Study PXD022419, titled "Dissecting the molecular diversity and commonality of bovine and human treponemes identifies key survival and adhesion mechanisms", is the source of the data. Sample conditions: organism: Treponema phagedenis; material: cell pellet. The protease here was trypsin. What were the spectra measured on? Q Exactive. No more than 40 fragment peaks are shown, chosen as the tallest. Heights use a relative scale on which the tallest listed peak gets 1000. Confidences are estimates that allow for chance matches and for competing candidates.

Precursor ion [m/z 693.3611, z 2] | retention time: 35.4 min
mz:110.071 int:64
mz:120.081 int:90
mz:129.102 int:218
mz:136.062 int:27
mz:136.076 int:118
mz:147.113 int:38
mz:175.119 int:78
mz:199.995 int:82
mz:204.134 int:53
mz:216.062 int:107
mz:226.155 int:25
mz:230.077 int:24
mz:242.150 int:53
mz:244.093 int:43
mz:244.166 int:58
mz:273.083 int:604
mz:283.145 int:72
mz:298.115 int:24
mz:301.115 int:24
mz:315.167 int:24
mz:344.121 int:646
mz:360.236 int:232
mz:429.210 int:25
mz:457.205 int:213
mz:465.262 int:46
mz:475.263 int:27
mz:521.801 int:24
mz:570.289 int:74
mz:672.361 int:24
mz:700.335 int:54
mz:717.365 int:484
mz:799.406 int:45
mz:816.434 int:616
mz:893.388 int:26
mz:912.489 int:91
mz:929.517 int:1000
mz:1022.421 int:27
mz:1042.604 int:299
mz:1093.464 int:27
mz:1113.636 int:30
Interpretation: [Carbamyl]-GDGAILVNQDGKR [fairly high, 90%]
Modified residues: carbamylation on the N-terminus; Mass error: +1.3 ppm; Intensity explained: 83%; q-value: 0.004; Precursor neutral mass: 1384.708 Da
Fragment matches:
| m/z | ion |
|---|---|
| 175.119 | y1 |
| 216.062 | b2 |
| 242.150 | int(GAI) |
| 244.093 | int(QD) |
| 273.083 | b3 |
| 301.115 | int(QDG) |
| 344.121 | b4 |
| 360.236 | y3 |
| 429.210 | a5 |
| 457.205 | b5 |
| 465.262 | y8²⁺ |
| 475.263 | y4 |
| 521.801 | y9²⁺ |
| 570.289 | b6 |
| 700.335 | y6-NH3 |
| 717.365 | y6 |
| 799.406 | y7-NH3 |
| 816.434 | y7 |
| 912.489 | y8-NH3 |
| 929.517 | y8 |
| 1042.604 | y9 |
| 1113.636 | y10 |